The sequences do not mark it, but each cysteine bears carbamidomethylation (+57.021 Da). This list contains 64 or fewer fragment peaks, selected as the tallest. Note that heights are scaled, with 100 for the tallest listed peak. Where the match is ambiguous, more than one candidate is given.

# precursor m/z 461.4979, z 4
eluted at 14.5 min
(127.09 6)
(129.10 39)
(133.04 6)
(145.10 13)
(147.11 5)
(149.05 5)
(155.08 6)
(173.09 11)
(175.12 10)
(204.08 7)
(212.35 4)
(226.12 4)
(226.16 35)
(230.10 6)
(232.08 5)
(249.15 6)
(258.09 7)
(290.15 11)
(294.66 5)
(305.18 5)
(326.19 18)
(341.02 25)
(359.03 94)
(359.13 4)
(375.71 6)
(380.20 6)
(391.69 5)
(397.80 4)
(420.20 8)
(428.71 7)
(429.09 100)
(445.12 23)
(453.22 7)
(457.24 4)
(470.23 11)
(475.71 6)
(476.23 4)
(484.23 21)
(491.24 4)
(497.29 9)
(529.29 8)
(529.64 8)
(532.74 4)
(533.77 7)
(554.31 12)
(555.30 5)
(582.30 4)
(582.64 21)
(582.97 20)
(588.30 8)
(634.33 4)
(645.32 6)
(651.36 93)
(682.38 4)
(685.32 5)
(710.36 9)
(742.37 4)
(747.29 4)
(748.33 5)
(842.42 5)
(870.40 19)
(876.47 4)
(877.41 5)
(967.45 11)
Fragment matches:
175.12 → y1 +R
497.29 → y4 +PQP
249.15 → y4^2
554.31 → y5 +G
651.36 → y6 +P
326.19 → y6^2
529.29 → y15^3
582.64 → y16^3 +C
258.09 → b2 +PC
391.69 → b7^2
420.20 → b8^2 +G
967.45 → b9 +Q
484.23 → b9^2
475.71 → b9-NH3^2
230.10 → a2
457.24 → precursor-NH3^4
380.20 → int. PGPQ
133.04 → imm. C(cam)
Match: PCGVRPDGQPKPGPQPR
Reliability: firm
Explained intensity: 31%
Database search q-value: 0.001
Protein's organism: Homo sapiens
Observed mass: 1841.962 Da

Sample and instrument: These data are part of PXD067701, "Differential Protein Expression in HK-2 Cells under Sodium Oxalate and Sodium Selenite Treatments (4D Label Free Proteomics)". The origin of the sample is Homo sapiens. Conditions of this sample: strain: HK-2; material: cells. Cleavage enzyme: trypsin. Spectra from Q Exactive, fragmentation method HCD.